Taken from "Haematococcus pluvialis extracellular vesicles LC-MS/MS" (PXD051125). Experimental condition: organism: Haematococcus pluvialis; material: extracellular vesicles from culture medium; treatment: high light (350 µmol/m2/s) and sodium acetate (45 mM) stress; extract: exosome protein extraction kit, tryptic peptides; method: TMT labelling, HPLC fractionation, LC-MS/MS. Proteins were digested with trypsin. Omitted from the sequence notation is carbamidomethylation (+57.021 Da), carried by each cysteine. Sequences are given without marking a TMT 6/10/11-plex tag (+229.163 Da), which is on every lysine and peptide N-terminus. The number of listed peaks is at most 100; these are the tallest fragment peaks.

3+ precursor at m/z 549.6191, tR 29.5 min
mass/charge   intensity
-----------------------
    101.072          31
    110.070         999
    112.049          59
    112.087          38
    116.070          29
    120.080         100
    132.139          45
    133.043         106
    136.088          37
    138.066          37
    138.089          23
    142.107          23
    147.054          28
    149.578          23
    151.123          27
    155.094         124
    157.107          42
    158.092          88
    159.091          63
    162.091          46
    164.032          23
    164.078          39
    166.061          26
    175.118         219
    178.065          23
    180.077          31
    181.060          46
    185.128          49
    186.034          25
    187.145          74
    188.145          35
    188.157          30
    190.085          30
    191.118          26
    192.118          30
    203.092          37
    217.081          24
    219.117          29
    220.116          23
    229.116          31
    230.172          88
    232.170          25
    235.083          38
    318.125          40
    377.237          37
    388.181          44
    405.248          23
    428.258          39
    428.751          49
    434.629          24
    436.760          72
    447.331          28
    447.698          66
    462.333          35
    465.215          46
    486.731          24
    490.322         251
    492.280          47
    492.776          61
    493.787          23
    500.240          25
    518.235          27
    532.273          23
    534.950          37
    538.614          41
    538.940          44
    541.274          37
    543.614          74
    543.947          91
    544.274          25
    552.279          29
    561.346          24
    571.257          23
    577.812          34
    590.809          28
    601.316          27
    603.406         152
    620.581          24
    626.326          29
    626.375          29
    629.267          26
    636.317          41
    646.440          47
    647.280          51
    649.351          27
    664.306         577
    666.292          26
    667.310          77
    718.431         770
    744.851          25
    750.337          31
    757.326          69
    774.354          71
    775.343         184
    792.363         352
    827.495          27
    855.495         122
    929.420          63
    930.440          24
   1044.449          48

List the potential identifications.
#1 FIIDHQDTICR 99%

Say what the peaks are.
imm Q 101.072
imm H 110.070
imm R-NH3 112.087
imm F 120.080
imm C(cam) 133.043
y1-H2O 157.107
y1-NH3 158.092
y1 175.118
internal DT 217.081
internal ID 229.116
y2-NH3 318.125
b1 377.237
y7²⁺ 465.215
b2 490.322
b6²⁺ 492.280
b7-NH3²⁺ 541.274
prec-H2O³⁺ 543.614
prec-NH3³⁺ 543.947
b3 603.406
y5-NH3 647.280
y5 664.306
b4 718.431
y6-H2O 774.354
y6-NH3 775.343
y6 792.363
a5 827.495
b5 855.495
y7 929.420
y8 1044.449

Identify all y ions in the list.
y1, y5, y6, y7 and y8.

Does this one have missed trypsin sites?
No.